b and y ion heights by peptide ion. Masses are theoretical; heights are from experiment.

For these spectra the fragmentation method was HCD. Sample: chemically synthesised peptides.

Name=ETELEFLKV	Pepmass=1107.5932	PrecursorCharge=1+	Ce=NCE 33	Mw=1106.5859
(231.098,0.390) b(2)
(246.181,0.720) y(2)
(359.265,0.250) y(3)
(360.140,1.000) b(3)
(473.224,0.480) b(4)
(506.334,0.340) y(4)
(602.267,0.950) b(5)
(749.335,0.610) b(6)
$$$$

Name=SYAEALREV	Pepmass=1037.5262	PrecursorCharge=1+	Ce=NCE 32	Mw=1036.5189
(251.103,0.180) b(2)
(322.140,0.340) b(3)
(403.230,0.100) y(3)
(451.182,0.250) b(4)
(522.219,0.410) b(5)
(587.351,1.000) y(5)
(635.304,0.180) b(6)
(791.405,0.710) b(7)
(920.447,0.330) b(8)
$$$$

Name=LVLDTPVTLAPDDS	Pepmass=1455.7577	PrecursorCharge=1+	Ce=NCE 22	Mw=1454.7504
(433.157,0.040) y(4)
(504.194,0.030) y(5)
(542.318,0.060) b(5)
(639.371,0.020) b(6)
(718.325,0.080) y(7)
(738.440,0.140) b(7)
(839.487,0.160) b(8)
(914.447,0.270) y(9)
(952.571,0.440) b(9)
(1015.494,0.050) y(10)
(1023.608,1.000) b(10)
(1130.521,0.010) y(11)
(1235.688,0.010) b(12)
(1243.605,0.030) y(12)
(1350.715,0.030) b(13)
$$$$

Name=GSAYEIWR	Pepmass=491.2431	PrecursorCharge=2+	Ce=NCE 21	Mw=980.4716
(145.061,0.180) b(2)
(175.119,0.100) y(1)
(216.098,0.080) b(3)
(361.198,0.300) y(2)
(379.161,0.120) b(4)
(383.698,0.210) y(5)++
(419.216,0.320) y(6)++
(462.732,0.060) y(7)++
(474.282,0.480) y(3)
(508.204,0.100) b(5)
(603.325,1.000) y(4)
(621.288,0.070) b(6)
(766.388,0.860) y(5)
(807.367,0.030) b(7)
(837.425,0.410) y(6)
$$$$

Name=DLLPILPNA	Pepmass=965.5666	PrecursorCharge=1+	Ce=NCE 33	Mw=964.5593
(204.098,0.090) y(2)
(229.118,0.240) b(2)
(301.151,1.000) y(3)
(342.202,0.270) b(3)
(414.235,0.220) y(4)
(439.255,0.450) b(4)
(552.339,0.210) b(5)
(624.372,0.100) y(6)
(665.423,0.040) b(6)
$$$$

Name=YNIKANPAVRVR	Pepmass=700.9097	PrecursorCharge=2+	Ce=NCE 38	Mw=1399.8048
(175.119,0.320) y(1)
(274.187,0.060) y(2)
(278.114,1.000) b(2)
(349.227,0.050) y(6)++
(391.198,0.070) b(3)
(406.248,0.030) y(7)++
(505.815,0.130) y(9)++
(562.357,0.130) y(10)++
(590.330,0.080) b(5)
(619.378,0.100) y(11)++
(697.447,0.280) y(6)
(704.373,0.040) b(6)
(811.490,0.180) y(7)
(882.527,0.310) y(8)
(1010.622,0.150) y(9)
(1123.706,0.030) y(10)
(1127.632,0.020) b(10)
$$$$